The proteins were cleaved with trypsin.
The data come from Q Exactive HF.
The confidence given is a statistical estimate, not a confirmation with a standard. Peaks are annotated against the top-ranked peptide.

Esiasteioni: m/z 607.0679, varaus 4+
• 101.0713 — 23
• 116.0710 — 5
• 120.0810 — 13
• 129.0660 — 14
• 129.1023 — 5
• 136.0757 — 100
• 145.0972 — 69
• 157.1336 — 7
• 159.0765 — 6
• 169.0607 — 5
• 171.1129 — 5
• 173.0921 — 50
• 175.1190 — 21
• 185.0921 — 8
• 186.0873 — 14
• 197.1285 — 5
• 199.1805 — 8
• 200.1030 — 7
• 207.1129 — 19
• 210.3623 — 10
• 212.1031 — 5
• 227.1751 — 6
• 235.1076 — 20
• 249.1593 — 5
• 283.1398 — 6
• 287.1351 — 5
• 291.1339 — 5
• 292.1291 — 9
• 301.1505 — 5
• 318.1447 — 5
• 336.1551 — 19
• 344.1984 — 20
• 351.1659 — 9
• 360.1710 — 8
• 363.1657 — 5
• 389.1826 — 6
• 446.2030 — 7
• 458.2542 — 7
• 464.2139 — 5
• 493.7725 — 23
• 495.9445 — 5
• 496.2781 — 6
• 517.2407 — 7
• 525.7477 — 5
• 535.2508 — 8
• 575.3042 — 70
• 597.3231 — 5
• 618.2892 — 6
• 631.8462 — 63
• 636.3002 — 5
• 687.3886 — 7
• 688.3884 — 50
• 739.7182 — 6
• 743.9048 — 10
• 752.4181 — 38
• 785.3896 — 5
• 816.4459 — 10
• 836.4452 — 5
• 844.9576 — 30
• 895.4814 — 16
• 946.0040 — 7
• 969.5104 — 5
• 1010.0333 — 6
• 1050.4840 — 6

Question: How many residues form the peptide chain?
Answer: Residue count: 22.

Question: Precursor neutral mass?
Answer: 2424.242 Da, found by subtracting 1.00728 from the m/z and multiplying the difference by 4.

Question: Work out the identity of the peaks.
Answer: y1 (175.1190); y5 (687.3886); y5 2+ (344.1984); y7 2+ (458.2542); y8 2+ (493.7725); y9 2+ (575.3042); y10 2+ (631.8462); y11 2+ (688.3884); y12 2+ (752.4181); y13 2+ (816.4459); y14 2+ (844.9576); y15 2+ (895.4814); y15 3+ (597.3231); y16 2+ (946.0040); y18 2+ (1010.0333); b2 (173.0921); b3 (336.1551); b5 (464.2139); b6 (535.2508); b7 (636.3002); b11 (1050.4840); y6-NH3 (785.3896); y8-NH3 (969.5104); y12-NH3 2+ (743.9048); y14-NH3 2+ (836.4452); b3-H2O (318.1447); b4-H2O (389.1826); b5-H2O (446.2030); b6-H2O (517.2407); b7-H2O (618.2892); a2 (145.0972); int(AG) (129.0660); int(TG) (159.0765); int(GQ) (186.0873); int(LL-CO) (199.1805); int(AGA) (200.1030); int(AY-CO) (207.1129); int(LL) (227.1751); int(AY) (235.1076); int(TGQ) (287.1351); int(YAG) (292.1291); int(AGAT) (301.1505); int(AYAG) (363.1657); immonium Q (101.0713); immonium Y (136.0757)

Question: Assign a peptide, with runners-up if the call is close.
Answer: TAYAGATTGQQLLYALDEQVRR
Certainty: near certain, 99%
Next best: none

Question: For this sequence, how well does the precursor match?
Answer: Using the theoretical m/z of 607.0672, one obtains an error of +1.1 ppm.

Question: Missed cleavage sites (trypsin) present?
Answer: Missed cleavages: 1; C-terminal to R21.

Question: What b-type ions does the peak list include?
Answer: b2, b3, b5, b6, b7 and b11.

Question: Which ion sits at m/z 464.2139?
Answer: The peak at m/z 464.2139 is b5: the first 5 residues (TAYAG), charge 1+.